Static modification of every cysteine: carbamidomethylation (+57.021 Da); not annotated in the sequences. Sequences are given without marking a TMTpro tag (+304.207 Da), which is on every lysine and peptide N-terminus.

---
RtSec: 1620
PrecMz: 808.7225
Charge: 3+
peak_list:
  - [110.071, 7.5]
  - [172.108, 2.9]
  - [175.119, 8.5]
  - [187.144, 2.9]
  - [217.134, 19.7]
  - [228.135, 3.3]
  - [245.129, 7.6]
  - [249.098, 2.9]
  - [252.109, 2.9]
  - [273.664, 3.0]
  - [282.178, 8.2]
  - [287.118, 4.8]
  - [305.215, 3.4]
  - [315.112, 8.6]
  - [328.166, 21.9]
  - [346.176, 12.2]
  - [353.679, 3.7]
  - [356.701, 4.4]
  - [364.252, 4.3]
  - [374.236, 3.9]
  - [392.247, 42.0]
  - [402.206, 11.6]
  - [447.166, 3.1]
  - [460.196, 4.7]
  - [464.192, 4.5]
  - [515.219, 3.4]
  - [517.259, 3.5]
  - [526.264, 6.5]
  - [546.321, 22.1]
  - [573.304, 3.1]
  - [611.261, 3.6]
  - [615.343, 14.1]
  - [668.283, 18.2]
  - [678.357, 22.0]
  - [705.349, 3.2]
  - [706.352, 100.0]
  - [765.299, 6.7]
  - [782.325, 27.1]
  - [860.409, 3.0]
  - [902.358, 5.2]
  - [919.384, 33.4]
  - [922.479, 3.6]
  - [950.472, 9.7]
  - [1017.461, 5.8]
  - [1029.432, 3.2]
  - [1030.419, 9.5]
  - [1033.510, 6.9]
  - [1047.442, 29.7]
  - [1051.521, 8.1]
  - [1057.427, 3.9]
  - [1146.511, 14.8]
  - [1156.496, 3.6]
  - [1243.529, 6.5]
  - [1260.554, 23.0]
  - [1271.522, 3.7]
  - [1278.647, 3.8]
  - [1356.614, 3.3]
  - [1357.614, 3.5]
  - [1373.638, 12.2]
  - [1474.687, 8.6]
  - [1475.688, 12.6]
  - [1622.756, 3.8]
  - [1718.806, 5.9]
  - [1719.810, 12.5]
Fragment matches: H immonium (110.071) | y1 (175.119) | int. PF-CO (217.134) | int. LN (228.135) | int. PF (245.129) | int. HN (252.109) | intact tag (305.215) | int. PGC (315.112) | int. PFT-H2O (328.166) | int. PFT (346.176) | a1 (364.252) | b1 (392.247) | y3-NH3 (447.166) | y7(2+) (460.196) | y3 (464.192) | y8-H2O(2+) (515.219) | b3 (546.321) | int. PFTLN (573.304) | y4 (611.261) | y5 (668.283) | a4 (678.357) | b4 (706.352) | y6-NH3 (765.299) | y6 (782.325) | y7-NH3 (902.358) | y7 (919.384) | a6 (922.479) | b6 (950.472) | y8-H2O (1029.432) | y8-NH3 (1030.419) | b7-H2O (1033.510) | y8 (1047.442) | b7 (1051.521) | y9 (1146.511) | y10-NH3 (1243.529) | y10 (1260.554) | b9 (1278.647) | y11-NH3 (1356.614) | y11-NH3+i (1357.614) | y11 (1373.638) | y12 (1474.687) | y12+i (1475.688) | y14 (1718.806)
Sequence: SPGCPFTLNVQHNGFCER (confidence 0.99)
Modified residues: only the fixed ones
Formula: C98[13C]7H159N29[15N]2O31S2
Precursor error: +0.9 ppm
Matched intensity: 83%
Bonds covered: 14 of 17
From protein: Tumor necrosis factor alpha-induced protein 3 (Tnfaip3, Q60769)
Order not fixed by the main ion series: P2-G3, P5-F6, C16-E17

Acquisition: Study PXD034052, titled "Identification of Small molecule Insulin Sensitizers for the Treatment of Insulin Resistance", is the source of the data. Organism: Mus musculus. The study develops a luminescence-based high-throughput assay for GLUT4 translocation and identifies a small-molecule insulin sensitizer that acts through Unc119 proteins, independently of PPAR. Proteomics samples were TMTpro 16-plex labelled, pooled and fractionated, so each run holds a mix of conditions. The sample: multiplex: pooled TMTpro-16plex channels of mixed experimental conditions. Digested with trypsin. The spectra come from Orbitrap Eclipse, and fragmentation was by HCD.